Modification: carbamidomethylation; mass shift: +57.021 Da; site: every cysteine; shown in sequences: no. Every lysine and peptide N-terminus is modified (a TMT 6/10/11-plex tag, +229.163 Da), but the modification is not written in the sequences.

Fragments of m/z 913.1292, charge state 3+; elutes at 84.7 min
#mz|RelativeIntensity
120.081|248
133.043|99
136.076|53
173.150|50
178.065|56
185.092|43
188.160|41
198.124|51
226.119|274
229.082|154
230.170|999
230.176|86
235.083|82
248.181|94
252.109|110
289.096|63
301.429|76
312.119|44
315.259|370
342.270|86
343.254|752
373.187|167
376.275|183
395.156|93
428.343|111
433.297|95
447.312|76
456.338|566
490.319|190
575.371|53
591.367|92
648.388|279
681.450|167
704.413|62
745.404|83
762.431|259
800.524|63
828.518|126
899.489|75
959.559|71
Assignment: IIPQFMCQGGDFTNHNGTGGK
How sure: very strong, 99%
Molecular formula: C113[13C]8H187N31[15N]2O35S2 | Calculated mass: 2736.3518 Da | Precursor mass error: +5.1 ppm | Share of listed intensity explained: 83% | Backbone bonds with an ion: 12 of 20
Matched peaks:
m/z 120.08: immonium F
m/z 133.04: immonium C(cam)
m/z 198.12: internal PQ-CO
m/z 226.12: internal PQ
m/z 230.17: intact tag
m/z 252.11: internal NH
m/z 289.10: internal CQ
m/z 315.26: a1
m/z 343.25: b1
m/z 373.19: internal PQF
m/z 376.28: y1
m/z 428.34: a2
m/z 433.30: y2
m/z 456.34: b2
m/z 490.32: y3
m/z 591.37: y4
m/z 648.39: y5
m/z 681.45: b4
m/z 745.40: y6-NH3
m/z 762.43: y6
m/z 800.52: a5
m/z 828.52: b5
m/z 899.49: y7
m/z 959.56: b6

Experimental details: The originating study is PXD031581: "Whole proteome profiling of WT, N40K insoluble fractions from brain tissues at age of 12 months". The sample originates from Mus musculus. Experimental condition: run type: fraction series; material: hippocampus; time: 12 months of age; extract: RIPA-insoluble fraction (8 M urea, 2% SDS); tmt mix: wild type and N40K transgenic; fraction: 30. Enzymatic digestion was performed using trypsin. The fragmentation method was HCD, and the measurements were made on Q Exactive HF.